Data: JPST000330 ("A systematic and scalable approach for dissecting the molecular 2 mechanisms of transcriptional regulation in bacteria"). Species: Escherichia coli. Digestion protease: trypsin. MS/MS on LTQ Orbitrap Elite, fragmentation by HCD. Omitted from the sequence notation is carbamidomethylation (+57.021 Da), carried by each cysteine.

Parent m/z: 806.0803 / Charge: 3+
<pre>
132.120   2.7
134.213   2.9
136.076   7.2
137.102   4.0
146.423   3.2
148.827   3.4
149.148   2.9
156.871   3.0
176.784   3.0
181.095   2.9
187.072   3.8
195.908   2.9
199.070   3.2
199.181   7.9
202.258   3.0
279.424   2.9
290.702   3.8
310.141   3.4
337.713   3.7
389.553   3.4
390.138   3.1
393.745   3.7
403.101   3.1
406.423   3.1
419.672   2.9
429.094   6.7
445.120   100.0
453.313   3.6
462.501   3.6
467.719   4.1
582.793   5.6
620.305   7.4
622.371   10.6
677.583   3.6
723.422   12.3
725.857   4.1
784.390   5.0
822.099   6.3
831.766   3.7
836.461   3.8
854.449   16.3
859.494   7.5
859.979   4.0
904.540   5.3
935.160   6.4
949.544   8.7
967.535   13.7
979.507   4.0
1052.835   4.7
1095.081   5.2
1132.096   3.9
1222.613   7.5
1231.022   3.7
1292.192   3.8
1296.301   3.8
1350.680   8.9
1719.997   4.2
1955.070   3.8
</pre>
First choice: DALNNVHITDEQVLMTPEQLK[+8.0142] (good)
Formula: C97[13C]6H170N26[15N]2O36S; Explained intensity: 17%; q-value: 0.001; Protein match: Phospho-2-dehydro-3-deoxyheptonate aldolase, Tyr-sensitive (aroF, P00888); Location: 4-24; Species: Escherichia coli; Neutral mass: 2415.219 Da; Residues whose order the peaks leave open: D1-A2, L3-V13, P17-K21
Labelled peaks:
854.449 y7
967.535 y8
723.422 y6
622.371 y5
949.544 y8-H2O
187.072 b2